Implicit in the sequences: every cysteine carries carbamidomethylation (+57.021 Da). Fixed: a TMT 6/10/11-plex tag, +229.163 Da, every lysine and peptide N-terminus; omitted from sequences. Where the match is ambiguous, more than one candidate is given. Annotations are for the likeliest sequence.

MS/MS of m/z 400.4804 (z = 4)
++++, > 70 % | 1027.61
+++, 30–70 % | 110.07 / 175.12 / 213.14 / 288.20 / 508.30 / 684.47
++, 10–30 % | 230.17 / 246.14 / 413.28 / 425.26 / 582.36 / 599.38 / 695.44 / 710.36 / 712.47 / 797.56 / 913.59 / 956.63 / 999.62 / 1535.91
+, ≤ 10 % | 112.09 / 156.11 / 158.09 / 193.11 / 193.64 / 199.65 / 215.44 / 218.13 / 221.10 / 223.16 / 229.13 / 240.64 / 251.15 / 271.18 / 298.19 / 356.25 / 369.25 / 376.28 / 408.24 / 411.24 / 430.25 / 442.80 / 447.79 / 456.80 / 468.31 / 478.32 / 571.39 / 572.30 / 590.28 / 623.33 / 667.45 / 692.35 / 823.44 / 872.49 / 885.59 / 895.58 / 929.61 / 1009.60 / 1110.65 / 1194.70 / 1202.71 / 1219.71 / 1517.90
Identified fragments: y1+ +R at 175.12 | y2+ +L at 288.20 | y3+ +H at 425.26 | y3++ at 213.14 | y4+ +M[Oxidation] at 572.30 | b1++ +R at 193.64 | b3+ +VN at 599.38 | b4+ +I at 712.47 | b5++ +L at 413.28 | b6++ +S at 456.80 | b7+ +D at 1027.61 | y1-NH3+ at 158.09 | y2-NH3+ at 271.18 | y3-NH3+ at 408.24 | y4-CH4SO+ at 508.30 | y5-CH4SO+ at 623.33 | y6-CH4SO+ at 710.36 | y7-CH4SO+ at 823.44 | b2-NH3+ at 468.31 | b3-NH3+ at 582.36 | b4-NH3+ at 695.44 | b6-H2O++ at 447.79 | b7-H2O+ at 1009.60 | b8-CH4SO+ at 1110.65 | a3+ at 571.39 | a4+ at 684.47 | a7+ at 999.62 | int HL-CO at 223.16 | int HL at 251.15 | immonium H at 110.07 | immonium R-NH3 at 112.09 | tag ion at 230.17
Match: RVNILSDM[Oxidation]HLR (confidence 99%)
Theoretical neutral mass: 1597.8925 Da | Precursor error: -0.0 ppm | Bonds covered: 9 of 10 | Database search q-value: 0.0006 | Protein's organism: Homo sapiens | Order not fixed by the main ion series: V2-N3

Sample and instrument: The sample material stems from Homo sapiens. Sample details: strain: iPSC line with NKX2-1 GFP and SFTPC tdTomato reporters; material: iPSC-derived alveolar epithelial type 2 cells; genotype: doxycycline-inducible KRAS G12D in AAVS1; extract: whole proteome; tmt mix: doxycycline vs vehicle. Proteins were proteolysed with trypsin. Spectrometer: Q Exactive HF-X. Fragment m/z values are singly charged equivalents where a charge could be assigned, and as recorded otherwise.